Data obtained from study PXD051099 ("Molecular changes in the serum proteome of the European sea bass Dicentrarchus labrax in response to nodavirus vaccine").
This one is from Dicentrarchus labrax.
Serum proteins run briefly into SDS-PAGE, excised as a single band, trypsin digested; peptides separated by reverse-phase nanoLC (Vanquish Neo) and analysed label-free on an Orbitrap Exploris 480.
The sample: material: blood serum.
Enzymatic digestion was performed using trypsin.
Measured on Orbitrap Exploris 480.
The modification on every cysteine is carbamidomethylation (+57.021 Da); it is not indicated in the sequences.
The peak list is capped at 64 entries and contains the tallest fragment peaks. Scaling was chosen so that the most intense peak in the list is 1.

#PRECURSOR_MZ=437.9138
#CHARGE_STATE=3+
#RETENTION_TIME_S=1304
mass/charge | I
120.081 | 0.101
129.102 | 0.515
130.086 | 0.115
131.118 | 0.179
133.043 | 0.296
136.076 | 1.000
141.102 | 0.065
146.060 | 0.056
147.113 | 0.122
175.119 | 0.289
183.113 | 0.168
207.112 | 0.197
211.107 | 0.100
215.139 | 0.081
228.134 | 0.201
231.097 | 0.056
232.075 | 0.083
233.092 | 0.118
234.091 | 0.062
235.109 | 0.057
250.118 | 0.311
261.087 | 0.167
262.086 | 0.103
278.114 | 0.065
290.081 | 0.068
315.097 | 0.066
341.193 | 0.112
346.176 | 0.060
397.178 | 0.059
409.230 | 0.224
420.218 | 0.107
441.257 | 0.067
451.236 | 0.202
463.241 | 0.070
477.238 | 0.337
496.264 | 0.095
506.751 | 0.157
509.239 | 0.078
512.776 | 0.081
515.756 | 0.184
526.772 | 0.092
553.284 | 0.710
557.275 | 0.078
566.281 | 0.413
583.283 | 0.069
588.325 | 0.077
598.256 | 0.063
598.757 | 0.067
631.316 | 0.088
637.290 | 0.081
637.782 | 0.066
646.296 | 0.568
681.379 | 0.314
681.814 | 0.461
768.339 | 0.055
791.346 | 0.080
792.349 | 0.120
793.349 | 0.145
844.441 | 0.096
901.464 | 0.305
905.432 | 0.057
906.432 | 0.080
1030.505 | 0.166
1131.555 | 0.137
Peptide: RVNAFHNNVIK, fairly confident, 90%
Modified residues: none; Monoisotopic mass: 1310.7208 Da; Precursor error: -0.9 ppm; Intensity explained: 14%; Backbone bonds with an ion: 6 of 10; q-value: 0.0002; Protein match: Vitellogenin domain-containing protein (pum2, A0A8C4GTF6); Measured neutral mass: 1310.720 Da; Order not fixed by the main ion series: R1-A4, H6-N7
Marked peaks:
147.113: y1 +K
441.257: b4
588.325: b5 +F
420.218: b7++ +HN
477.238: b8++ +N
526.772: b9++ +V
129.102: y1-H2O
130.086: y1-NH3
120.081: b2-NH3++